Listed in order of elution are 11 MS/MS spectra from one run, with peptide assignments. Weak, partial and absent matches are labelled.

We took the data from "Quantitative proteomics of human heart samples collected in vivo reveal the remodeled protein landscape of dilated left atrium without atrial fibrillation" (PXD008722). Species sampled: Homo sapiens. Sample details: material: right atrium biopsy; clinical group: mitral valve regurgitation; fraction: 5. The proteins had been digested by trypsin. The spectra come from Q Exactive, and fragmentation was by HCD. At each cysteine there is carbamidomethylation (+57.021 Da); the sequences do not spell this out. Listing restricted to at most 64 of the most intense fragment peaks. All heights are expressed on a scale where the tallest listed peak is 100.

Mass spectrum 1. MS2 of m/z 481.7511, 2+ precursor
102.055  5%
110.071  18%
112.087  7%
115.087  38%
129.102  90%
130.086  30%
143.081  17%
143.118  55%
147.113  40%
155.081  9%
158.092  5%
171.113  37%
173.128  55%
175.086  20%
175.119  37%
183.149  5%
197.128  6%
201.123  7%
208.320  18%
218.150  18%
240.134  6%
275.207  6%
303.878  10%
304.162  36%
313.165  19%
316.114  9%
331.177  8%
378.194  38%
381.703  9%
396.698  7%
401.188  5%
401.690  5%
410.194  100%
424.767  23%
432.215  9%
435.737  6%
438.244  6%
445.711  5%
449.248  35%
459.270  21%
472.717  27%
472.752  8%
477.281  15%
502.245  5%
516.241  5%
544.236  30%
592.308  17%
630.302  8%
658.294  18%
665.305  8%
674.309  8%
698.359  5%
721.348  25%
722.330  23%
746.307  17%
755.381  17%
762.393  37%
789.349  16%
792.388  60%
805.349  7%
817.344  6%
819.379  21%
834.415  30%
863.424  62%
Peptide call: VAAEDW(+15.99)KK
Estimated probability: 0.90
Alternatives: none
Peak assignments:
ion	m/z
y1 +K	147.113
y2 +K	275.207
y3 +W(+15.99)	477.281
y4 +D	592.308
y5 +E	721.348
y6 +A	792.388
y6 2+	396.698
y7 +A	863.424
y7 2+	432.215
b2 +VA	171.113
y1-H2O	129.102
y1-NH3	130.086
y3-H2O	459.270
a2	143.118
internal AED	316.114
Imm-E	102.055

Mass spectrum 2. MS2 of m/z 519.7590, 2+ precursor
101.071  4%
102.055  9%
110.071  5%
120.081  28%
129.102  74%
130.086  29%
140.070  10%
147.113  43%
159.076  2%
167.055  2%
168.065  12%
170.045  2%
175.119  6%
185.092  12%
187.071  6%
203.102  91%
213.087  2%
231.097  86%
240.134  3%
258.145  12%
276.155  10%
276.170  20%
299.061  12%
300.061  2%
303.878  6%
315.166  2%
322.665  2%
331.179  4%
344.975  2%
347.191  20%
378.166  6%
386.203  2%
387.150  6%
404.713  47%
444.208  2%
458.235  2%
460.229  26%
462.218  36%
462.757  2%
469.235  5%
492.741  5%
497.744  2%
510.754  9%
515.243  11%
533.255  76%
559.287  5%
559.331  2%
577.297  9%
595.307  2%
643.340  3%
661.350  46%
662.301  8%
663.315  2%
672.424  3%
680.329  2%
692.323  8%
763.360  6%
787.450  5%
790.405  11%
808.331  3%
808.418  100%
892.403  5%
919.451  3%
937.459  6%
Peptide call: FKTEADAEK
Estimated probability: 0.99
Alternatives: none
Peak assignments:
ion	m/z
y1 +K	147.113
y2 +E	276.155
y3 +A	347.191
y4 +D	462.218
y5 +A	533.255
y6 +E	662.301
b2 +FK	276.170
b5 +TEA	577.297
b6 +D	692.323
b7 +A	763.360
b8 +E	892.403
y1-H2O	129.102
y1-NH3	130.086
y2-H2O	258.145
y4-H2O	444.208
y5-H2O	515.243
b5-H2O	559.287
p-H2O 2+	510.754
internal EADA	387.150
Imm-E	102.055
Imm-F	120.081

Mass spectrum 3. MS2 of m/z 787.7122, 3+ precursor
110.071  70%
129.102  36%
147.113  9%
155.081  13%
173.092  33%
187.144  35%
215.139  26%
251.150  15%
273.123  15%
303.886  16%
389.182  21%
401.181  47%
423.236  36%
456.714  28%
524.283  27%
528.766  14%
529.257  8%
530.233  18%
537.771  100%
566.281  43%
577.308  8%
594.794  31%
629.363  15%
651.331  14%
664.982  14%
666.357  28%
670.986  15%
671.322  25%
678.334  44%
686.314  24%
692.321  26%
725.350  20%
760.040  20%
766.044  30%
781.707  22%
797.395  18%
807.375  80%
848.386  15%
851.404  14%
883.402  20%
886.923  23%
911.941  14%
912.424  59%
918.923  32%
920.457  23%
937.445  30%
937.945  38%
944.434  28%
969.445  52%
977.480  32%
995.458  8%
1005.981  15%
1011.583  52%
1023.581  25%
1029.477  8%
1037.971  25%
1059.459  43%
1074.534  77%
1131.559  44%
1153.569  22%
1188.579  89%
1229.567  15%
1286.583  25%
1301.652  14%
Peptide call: TAIHTAAMDM(+15.99)LGGPGIESQCRK picked at isotope +1
Estimated probability: 0.98
Alternatives: none
Peak assignments:
ion	m/z
y1 +K	147.113
y5	678.334
y6 +E	807.375
y7 +I	920.457
y8 +G	977.480
y9 +P	1074.534
y9 2+	537.771
y10 +G	1131.559
y10 2+	566.281
y11 +G	1188.579
y11 2+	594.794
y12 +L	1301.652
y12 2+	651.331
y16 2+	883.402
y17 2+ +A	918.923
y18 2+ +T	969.445
y19 2+ +H	1037.971
b2 +TA	173.092
b4 +IH	423.236
b5 +T	524.283
b7 +AA	666.357
b8 +M	797.395
b9 +D	912.424
b9 2+	456.714
b10 +M(+15.99)	1059.459
b10 2+	530.233
b12 +LG	1229.567
b13 +G	1286.583
b14 2+ +P	692.321
y1-H2O	129.102
y9-H2O 2+	528.766
y9-NH3 2+	529.257
y16-CH4SO 2+	851.404
y17-CH4SO 2+	886.923
y18-CH4SO 2+	937.445
y19-CH4SO 2+	1005.981
b2-H2O	155.081
b6-H2O	577.308
b10-CH4SO	995.458
p-CH4SO 3+	766.044
p-NH3 3+	781.707
internal IH	251.150
Imm-H	110.071
y18-CH4SO 2+ iso1	937.945

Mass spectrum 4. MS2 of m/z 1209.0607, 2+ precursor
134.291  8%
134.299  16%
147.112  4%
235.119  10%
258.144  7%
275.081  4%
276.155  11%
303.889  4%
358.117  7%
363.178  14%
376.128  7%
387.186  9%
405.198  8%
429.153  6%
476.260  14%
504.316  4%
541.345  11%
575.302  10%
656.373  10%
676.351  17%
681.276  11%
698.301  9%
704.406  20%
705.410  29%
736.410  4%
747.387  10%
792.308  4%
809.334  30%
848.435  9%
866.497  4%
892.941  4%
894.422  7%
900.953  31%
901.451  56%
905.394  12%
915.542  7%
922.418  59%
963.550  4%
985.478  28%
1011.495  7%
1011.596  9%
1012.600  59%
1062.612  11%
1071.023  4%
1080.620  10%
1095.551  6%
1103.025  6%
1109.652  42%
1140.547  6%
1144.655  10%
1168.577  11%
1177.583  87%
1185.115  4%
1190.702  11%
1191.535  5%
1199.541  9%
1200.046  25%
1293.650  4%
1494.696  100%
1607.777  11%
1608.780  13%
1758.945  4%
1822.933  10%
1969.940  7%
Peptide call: CNTAPHQIPQEEYTATGLEEK picked at isotope +1
Estimated probability: 0.99
Alternatives: none
Peak assignments:
ion	m/z
y1 +K	147.112
y2 +E	276.155
y3 +E	405.198
y5 +GL	575.302
y6 +T	676.351
y7 +A	747.387
y8 +T	848.435
y9 +Y	1011.495
y10 +E	1140.547
y13 +PQE	1494.696
y14 +I	1607.777
y17 +PHQ	1969.940
y17 2+	985.478
b2 +CN	275.081
b3 +T	376.128
b6 +APH	681.276
b7 +Q	809.334
b8 +I	922.418
y2-H2O	258.144
y3-H2O	387.186
b3-H2O	358.117
b4-H2O	429.153
b7-NH3	792.308
b8-NH3	905.394
a8	894.422
p-H2O 2+	1199.541
p-NH3 2+	1200.046
internal PH	235.119
internal PHQ	363.178
internal PHQI	476.260
y14 iso1	1608.780

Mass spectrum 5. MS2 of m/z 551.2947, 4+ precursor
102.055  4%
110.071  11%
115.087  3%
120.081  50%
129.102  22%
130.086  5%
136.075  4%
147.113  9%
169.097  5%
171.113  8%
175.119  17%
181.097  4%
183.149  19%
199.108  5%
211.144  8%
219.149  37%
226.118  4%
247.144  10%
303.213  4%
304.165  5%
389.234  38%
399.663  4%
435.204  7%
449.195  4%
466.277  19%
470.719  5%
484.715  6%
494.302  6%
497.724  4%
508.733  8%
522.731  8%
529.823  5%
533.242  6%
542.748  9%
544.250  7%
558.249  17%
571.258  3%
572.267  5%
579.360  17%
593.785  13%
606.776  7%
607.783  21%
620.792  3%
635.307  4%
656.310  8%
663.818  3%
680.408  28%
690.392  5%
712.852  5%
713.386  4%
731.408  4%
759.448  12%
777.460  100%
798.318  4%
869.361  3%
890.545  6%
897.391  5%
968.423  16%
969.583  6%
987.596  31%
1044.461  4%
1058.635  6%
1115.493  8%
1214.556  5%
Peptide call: VFGAHKDCEVAPLPTIYKR picked at isotope +1
Estimated probability: 0.99
Alternatives: none
Peak assignments:
ion	m/z
y1 +R	175.119
y2 +K	303.213
y3 +Y	466.277
y4 +I	579.360
y5 +T	680.408
y6 +P	777.460
y6 2+	389.234
y7 +L	890.545
y8 +P	987.596
y8 2+	494.302
y9 +A	1058.635
y9 2+	529.823
b2 +VF	247.144
b3 +G	304.165
b9	1044.461
b9 2+	522.731
b10 2+ +V	572.267
b11 +A	1214.556
b11 2+	607.783
b12 2+ +P	656.310
b13 2+ +L	712.852
y6-H2O	759.448
y8-H2O	969.583
a2	219.149
internal AP	169.097
internal VA	171.113
internal PT-H2O	181.097
internal PL-CO	183.149
internal PT	199.108
internal PL	211.144
Imm-E	102.055
Imm-H	110.071
Imm-F	120.081
Imm-Y	136.075

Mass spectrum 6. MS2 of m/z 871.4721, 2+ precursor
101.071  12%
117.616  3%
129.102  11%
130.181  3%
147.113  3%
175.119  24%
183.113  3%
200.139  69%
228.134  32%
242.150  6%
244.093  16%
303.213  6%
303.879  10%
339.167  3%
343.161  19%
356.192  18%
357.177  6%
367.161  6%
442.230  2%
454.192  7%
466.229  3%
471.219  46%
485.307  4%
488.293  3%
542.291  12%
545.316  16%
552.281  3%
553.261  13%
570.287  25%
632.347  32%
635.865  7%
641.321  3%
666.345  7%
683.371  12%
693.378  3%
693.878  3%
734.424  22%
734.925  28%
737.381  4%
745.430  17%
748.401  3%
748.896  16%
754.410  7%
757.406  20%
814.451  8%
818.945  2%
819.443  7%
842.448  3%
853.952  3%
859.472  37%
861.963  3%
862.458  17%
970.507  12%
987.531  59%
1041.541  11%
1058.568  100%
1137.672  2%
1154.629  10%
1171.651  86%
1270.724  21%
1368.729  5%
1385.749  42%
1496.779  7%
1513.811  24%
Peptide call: NIQDVLAQNLSGGQKR picked at isotope +1
Estimated probability: 0.99
Alternatives: none
Peak assignments:
ion	m/z
y1 +R	175.119
y2 +K	303.213
y4 +GQ	488.293
y5 +G	545.316
y6 +S	632.347
y7 +L	745.430
y8 +N	859.472
y9 +Q	987.531
y10 +A	1058.568
y11 +L	1171.651
y12 +V	1270.724
y12 2+	635.865
y13 +D	1385.749
y13 2+	693.378
y14 +Q	1513.811
y14 2+	757.406
b2 +NI	228.134
b3 +Q	356.192
b4 +D	471.219
b5 +V	570.287
b6 +L	683.371
b7 +A	754.410
y8-NH3	842.448
y9-NH3	970.507
y10-NH3	1041.541
y11-NH3	1154.629
y13-NH3	1368.729
y14-NH3	1496.779
y14-H2O 2+	748.401
y14-NH3 2+	748.896
b3-NH3	339.167
b4-NH3	454.192
b5-H2O	552.281
b5-NH3	553.261
b6-NH3	666.345
b7-NH3	737.381
a2	200.139
a5	542.291
p-H2O 2+	861.963
p-NH3 2+	862.458
internal IQ	242.150
internal QD	244.093
internal QDV	343.161
internal IQD	357.177
Imm-Q	101.071
y13 2+ iso1	693.878

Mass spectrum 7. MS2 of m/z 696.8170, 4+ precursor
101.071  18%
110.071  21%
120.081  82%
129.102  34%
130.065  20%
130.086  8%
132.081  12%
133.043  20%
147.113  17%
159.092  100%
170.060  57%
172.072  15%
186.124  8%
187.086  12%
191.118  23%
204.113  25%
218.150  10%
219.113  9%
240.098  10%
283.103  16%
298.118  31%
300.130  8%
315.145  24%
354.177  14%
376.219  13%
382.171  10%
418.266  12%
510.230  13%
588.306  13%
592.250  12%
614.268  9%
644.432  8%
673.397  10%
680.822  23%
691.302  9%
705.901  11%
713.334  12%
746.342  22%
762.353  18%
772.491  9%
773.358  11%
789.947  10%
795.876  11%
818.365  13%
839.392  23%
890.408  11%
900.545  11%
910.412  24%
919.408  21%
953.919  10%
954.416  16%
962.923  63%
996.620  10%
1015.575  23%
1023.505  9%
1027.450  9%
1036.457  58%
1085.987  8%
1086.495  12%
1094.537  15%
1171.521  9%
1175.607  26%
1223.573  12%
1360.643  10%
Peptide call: WQQGNVFSCSVMHEALHN(-17.03)HYTQK
Estimated probability: 0.70
Alternatives: another sequence or form (prob. 0.30)
Peak assignments:
ion	m/z
y1 +K	147.113
y3 +TQ	376.219
y6 +N(-17.03)HY	773.358
y7 +H	910.412
y8 +L	1023.505
y9 +A	1094.537
y10 +E	1223.573
y11 +H	1360.643
y11 2+	680.822
y12 2+ +M	746.342
y13 2+ +V	795.876
y14 2+ +S	839.392
y15 2+ +C	919.408
y16 2+ +S	962.923
y17 2+ +F	1036.457
y17 3+	691.302
y18 2+ +V	1085.987
y19 3+ +N	762.353
y20 2+ +G	1171.521
b2 +WQ	315.145
b5 +QGN	614.268
b6 +V	713.334
y1-H2O	129.102
y1-NH3	130.086
y16-H2O 2+	953.919
y16-NH3 2+	954.416
y17-H2O 2+	1027.450
b2-NH3	298.118
internal GN	172.072
internal QGN	300.130
Imm-Q	101.071
Imm-H	110.071
Imm-F	120.081
Imm-C(cam)	133.043
Imm-W	159.092
y18 2+ iso1	1086.495

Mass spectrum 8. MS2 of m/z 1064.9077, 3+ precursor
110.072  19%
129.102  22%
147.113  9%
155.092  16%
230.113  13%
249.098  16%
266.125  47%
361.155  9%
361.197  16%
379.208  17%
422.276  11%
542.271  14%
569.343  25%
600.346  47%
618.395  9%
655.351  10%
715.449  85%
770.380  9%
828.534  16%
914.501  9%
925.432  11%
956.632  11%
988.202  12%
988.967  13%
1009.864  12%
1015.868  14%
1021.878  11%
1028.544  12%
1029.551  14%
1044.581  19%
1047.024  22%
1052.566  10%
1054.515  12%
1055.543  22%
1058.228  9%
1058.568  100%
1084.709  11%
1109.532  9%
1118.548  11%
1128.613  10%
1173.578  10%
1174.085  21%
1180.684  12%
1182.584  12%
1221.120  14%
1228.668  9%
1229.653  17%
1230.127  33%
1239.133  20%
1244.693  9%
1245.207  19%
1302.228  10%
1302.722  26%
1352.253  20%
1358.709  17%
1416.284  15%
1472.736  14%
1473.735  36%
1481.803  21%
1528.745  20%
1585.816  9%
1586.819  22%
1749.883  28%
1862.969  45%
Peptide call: QTMQVDEHARPQTTLEQ(+0.98)LQKLPPVFKK picked at isotope +1
Estimated probability: 0.40
Alternatives: QTMQVDEHARPQ(+0.98)TTLEQLQKLPPVFKK picked at isotope +1 (prob. 0.40); QTMQVDEHARPQTTLEQLQ(+0.98)KLPPVFKK picked at isotope +1 (prob. 0.10)
Peak assignments (top candidate):
ion	m/z
y1 +K	147.113
y3 +FK	422.276
y5 +PV	618.395
y6 +P	715.449
y7 +L	828.534
y8 +K	956.632
y9 +Q	1084.709
y20 2+	1180.684
y21 2+ +E	1245.207
y22 2+ +D	1302.722
y23 2+ +V	1352.253
y24 2+ +Q	1416.284
y25 2+ +M	1481.803
y25 3+	988.202
b2 +QT	230.113
b3 +M	361.155
b18 2+	1054.515
b19 2+ +Q	1118.548
b20 2+ +K	1182.584
b21 2+ +L	1239.133
y1-H2O	129.102
b17-H2O 2+	988.967
b19-H2O 2+	1109.532
b20-H2O 2+	1173.578
b20-NH3 2+	1174.085
b21-H2O 2+	1230.127
p-H2O 3+	1058.568
internal PPVFK	569.343
Imm-H	110.072

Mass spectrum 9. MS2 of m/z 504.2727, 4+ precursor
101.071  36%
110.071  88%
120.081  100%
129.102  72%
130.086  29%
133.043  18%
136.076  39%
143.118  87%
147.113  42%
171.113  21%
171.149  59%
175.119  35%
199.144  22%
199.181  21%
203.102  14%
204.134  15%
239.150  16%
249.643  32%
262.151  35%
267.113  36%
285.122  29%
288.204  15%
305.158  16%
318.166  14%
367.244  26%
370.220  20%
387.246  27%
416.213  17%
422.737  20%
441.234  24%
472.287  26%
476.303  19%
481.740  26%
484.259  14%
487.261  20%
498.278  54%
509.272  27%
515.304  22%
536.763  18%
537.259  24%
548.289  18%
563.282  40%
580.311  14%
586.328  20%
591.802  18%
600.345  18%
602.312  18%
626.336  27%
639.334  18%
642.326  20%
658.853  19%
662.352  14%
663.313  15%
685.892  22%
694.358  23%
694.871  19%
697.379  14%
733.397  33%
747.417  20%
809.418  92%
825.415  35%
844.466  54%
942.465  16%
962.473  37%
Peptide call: VRGGQQALLQHWSEYIK picked at isotope +1
Estimated probability: 0.99
Alternatives: none
Peak assignments:
ion	m/z
y1 +K	147.113
y5	639.334
y6 +W	825.415
y7 +H	962.473
y7 2+	481.740
y9 2+ +LQ	602.312
y10 2+ +L	658.853
b4	370.220
b5 +Q	498.278
b5 2+	249.643
b6 +Q	626.336
b7 +A	697.379
y1-H2O	129.102
y1-NH3	130.086
y8-H2O 2+	536.763
y8-NH3 2+	537.259
b2-NH3	239.150
b2-NH3 2+	120.081
b6-NH3 2+	305.158
Imm-Q	101.071
Imm-H	110.071
Imm-Y	136.076

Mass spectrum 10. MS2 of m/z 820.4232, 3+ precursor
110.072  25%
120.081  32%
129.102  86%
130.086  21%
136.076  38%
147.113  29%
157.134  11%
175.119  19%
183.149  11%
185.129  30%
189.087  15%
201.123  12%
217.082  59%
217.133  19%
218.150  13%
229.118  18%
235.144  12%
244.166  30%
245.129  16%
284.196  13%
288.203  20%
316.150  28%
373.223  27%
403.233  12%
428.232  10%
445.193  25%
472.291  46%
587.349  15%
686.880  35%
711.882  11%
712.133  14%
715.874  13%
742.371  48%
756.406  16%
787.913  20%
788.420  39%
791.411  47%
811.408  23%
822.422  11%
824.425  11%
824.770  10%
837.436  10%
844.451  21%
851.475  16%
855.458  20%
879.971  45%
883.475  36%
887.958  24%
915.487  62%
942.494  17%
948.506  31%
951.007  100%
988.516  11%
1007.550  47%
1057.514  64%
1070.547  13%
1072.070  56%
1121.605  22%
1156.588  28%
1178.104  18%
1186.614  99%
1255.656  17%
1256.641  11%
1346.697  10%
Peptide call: SEVELAAALSDKRGLESDVAELR picked at isotope +1
Estimated probability: 0.90
Alternatives: none
Peak assignments:
ion	m/z
y1 +R	175.119
y2 +L	288.203
y5 +VAE	587.349
y12 2+	686.880
y14 2+ +SD	787.913
y15 2+ +L	844.451
y16 2+ +A	879.971
y17 2+ +A	915.487
y18 2+ +A	951.007
y19 2+ +L	1007.550
y20 2+ +E	1072.070
y21 2+ +V	1121.605
b2 +SE	217.082
b3 +V	316.150
b4 +E	445.193
y10-H2O	1070.547
y18-NH3 2+	942.494
a2	189.087
y14 2+ iso1	788.420

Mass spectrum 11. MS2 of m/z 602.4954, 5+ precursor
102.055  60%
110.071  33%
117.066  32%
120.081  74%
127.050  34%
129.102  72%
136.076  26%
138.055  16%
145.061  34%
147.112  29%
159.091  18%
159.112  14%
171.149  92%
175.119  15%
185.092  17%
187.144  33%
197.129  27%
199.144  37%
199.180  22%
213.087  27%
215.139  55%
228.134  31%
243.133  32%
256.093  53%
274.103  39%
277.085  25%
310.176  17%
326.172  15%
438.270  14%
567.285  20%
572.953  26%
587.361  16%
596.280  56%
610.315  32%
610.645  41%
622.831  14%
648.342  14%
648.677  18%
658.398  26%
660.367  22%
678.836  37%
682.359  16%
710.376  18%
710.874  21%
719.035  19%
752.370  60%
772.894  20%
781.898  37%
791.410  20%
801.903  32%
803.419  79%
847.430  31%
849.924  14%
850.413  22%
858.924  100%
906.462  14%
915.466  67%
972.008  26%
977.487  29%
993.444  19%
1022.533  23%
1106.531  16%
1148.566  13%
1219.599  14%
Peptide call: GSELETAM(+15.99)ETLINVFHAHSGKEGDKYK picked at isotope +1
Estimated probability: 0.99
Alternatives: none
Peak assignments:
ion	m/z
y1 +K	147.112
y2 +Y	310.176
y3 +K	438.270
y5 +GD	610.315
y10	1148.566
y11 +A	1219.599
y12 2+ +H	678.836
y13 2+ +F	752.370
y14 2+ +V	801.903
y15 2+ +N	858.924
y15 3+	572.953
y16 2+ +I	915.466
y16 3+	610.645
y17 2+ +L	972.008
y17 3+	648.342
y18 2+ +T	1022.533
b2 +GS	145.061
b3 +E	274.103
y1-H2O	129.102
y8-H2O	906.462
y15-H2O 2+	849.924
y15-NH3 2+	850.413
b2-H2O	127.050
b3-H2O	256.093
a2	117.066
internal TL-CO	187.144
internal TL-H2O	197.129
internal TL	215.139
internal IN	228.134
internal EL	243.133
internal M(+15.99)E	277.085
Imm-E	102.055
Imm-H	110.071
Imm-F	120.081
Imm-Y	136.076
y17 3+ iso1	648.677